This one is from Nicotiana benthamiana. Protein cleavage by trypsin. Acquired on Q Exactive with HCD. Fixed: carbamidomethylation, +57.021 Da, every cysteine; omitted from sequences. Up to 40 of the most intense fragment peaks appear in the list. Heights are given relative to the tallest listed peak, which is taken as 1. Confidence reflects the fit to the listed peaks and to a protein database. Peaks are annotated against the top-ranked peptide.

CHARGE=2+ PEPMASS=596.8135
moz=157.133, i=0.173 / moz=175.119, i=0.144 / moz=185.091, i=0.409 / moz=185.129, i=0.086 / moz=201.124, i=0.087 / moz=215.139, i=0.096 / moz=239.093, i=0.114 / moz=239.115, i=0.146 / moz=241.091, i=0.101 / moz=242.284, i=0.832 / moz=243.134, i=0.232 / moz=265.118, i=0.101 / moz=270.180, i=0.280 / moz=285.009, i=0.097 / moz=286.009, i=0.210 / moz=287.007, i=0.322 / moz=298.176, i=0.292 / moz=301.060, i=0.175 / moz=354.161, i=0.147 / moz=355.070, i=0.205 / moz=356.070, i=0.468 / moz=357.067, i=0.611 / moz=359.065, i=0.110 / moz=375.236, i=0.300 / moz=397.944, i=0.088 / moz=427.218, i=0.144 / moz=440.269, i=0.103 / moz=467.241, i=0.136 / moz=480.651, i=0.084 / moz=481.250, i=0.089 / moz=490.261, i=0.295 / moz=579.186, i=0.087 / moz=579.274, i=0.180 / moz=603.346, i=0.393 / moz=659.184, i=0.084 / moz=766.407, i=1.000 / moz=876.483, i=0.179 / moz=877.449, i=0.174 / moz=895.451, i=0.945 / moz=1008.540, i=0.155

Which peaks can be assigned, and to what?
157.133: internal AL-CO, 175.119: y1, 185.091: b2, 185.129: internal AL, 201.124: internal SL, 215.139: internal LE-CO, 243.134: internal LE, 270.180: a3, 298.176: b3, 375.236: y3, 427.218: b4, 490.261: y4, 603.346: y5, 766.407: y6, 895.451: y7, 1008.540: y8

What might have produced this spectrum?
[+42.0106]-AALEYLDSLR
Confidence: 99%

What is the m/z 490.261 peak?
At m/z 490.261 the ion is y4, which denotes the last 4 residues (DSLR), charge 1+.